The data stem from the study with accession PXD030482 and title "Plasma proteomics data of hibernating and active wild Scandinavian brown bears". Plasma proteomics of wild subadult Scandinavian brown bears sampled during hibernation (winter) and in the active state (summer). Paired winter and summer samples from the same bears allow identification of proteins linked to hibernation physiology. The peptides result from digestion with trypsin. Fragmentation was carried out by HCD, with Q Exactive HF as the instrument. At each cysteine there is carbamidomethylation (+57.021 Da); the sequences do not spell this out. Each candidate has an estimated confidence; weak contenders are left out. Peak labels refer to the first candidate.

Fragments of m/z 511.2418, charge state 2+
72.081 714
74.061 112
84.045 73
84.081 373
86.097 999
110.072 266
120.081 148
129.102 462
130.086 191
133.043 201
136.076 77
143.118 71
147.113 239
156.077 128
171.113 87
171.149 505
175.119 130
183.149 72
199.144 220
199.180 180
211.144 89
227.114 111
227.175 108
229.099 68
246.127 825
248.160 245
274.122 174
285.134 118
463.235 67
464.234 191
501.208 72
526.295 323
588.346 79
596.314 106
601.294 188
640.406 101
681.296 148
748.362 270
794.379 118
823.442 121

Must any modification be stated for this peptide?
No, nothing to report.

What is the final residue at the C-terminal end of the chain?
The residue is lysine (K).

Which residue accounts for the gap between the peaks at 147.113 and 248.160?
The gap comes to 101.047. The residue that fits is threonine (T), residue mass 101.048.

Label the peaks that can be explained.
{"147.113": "y1 +K", "248.160": "y2 +T", "464.234": "y4 +SE", "601.294": "y5 +H", "748.362": "y6 +F", "274.122": "b2 +CL", "129.102": "y1-18", "130.086": "y1-17", "133.043": "a1", "246.127": "a2", "285.134": "internal-FH", "501.208": "internal-FHSE", "74.061": "imm. T", "84.045": "imm. E-18", "84.081": "imm. K-17", "86.097": "imm. L/I", "110.072": "imm. H", "120.081": "imm. F"}

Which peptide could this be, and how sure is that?
#1 CLFHSETK, near certain

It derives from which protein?
Serotransferrin (TF, A0A452RUE7, Ursus americanus), residues 650 to 657; it is shared, with other genes numbering 2.

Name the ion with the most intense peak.
The ion at m/z 86.097 is imm. L/I, corresponding to the immonium ion of leucine or isoleucine.

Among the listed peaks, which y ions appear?
y1, y2, y4, y5 and y6.